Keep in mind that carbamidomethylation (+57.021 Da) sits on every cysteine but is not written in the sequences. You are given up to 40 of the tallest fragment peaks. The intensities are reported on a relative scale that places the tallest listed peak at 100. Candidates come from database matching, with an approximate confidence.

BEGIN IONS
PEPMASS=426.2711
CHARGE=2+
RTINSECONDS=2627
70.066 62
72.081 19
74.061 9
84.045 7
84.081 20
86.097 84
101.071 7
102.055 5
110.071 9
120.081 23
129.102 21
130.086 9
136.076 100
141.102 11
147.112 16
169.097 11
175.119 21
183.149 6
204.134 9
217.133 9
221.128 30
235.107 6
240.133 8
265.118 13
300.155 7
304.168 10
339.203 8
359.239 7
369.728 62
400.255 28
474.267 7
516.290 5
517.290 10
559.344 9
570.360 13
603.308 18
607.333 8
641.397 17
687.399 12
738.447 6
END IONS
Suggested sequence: IPAAVPVGK, 99%
Mods: none
Chemical formula: C40H70N10O10
Mass error: +0.0 ppm
Explained intensity: 55%
Bond coverage: 6 of 8
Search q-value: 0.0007
Source protein: Junctional adhesion molecule C (Jam3, Q9D8B7)
Residues: 146-154
Species: Mus musculus
Measured neutral mass: 850.528 Da
Residues whose order the peaks leave open: A4-V5, P6-V7
Peak identities:
y1	147.112
y2	204.134
y4	400.255
y6	570.360
y7	641.397
y8	738.447
y8++	369.728
y1-H2O	129.102
y1-NH3	130.086
a2	183.149
internal PA-CO	141.102
internal PA	169.097
internal PAA	240.133
internal PAAV	339.203
imm. P	70.066
imm. V	72.081
imm. K-NH3	84.081
imm. L/I	86.097

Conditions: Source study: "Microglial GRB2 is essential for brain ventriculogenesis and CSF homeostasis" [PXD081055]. The biological material was derived from Mus musculus. Recorded for this sample: material: whole brain; genotype: microglia-specific Grb2 knockout (Cx3cr1-Cre Grb2 fl/fl); health: hydrocephalus. The digesting enzyme was trypsin. The peptide ions were fragmented by HCD; the mass spectrometer was Q Exactive Plus.